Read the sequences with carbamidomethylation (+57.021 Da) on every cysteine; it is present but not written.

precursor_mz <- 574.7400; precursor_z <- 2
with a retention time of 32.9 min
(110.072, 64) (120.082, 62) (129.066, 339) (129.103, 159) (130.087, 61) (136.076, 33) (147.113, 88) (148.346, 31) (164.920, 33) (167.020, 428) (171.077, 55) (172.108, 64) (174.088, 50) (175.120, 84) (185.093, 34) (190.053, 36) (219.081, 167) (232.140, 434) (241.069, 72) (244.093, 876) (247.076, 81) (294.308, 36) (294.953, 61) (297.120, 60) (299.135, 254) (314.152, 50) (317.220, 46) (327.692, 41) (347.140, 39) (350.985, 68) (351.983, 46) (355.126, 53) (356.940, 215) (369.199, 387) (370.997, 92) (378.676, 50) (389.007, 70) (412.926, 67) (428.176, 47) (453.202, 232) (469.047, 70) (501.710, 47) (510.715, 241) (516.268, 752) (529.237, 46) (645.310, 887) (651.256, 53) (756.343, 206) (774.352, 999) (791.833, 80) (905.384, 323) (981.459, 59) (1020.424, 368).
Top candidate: GADMEEFHGR
Probability correct: 90%
Close rivals: -
Mods: none
Molecular formula: C47H69N15O17S
Error: -5.4 ppm
Matched intensity: 72%
Bond coverage: 8 of 9
Source protein: Protein cereblon (CRBN, Q96SW2)
Residues whose order the peaks leave open: G1-A2
Matched peaks: Imm-H = 110.072; Imm-F = 120.082; b2 = 129.066; y1 = 175.120; DM-CO internal = 219.081; y2 = 232.140; b3 = 244.093; DM internal = 247.076; y5-H2O²⁺ = 314.152; y3 = 369.199; y6-H2O²⁺ = 378.676; y7²⁺ = 453.202; y8-H2O²⁺ = 501.710; y8²⁺ = 510.715; y4 = 516.268; y5 = 645.310; y6-H2O = 756.343; y6 = 774.352; y7 = 905.384; y8 = 1020.424

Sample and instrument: Organism(s): Homo sapiens. Fragmentation mode: HCD.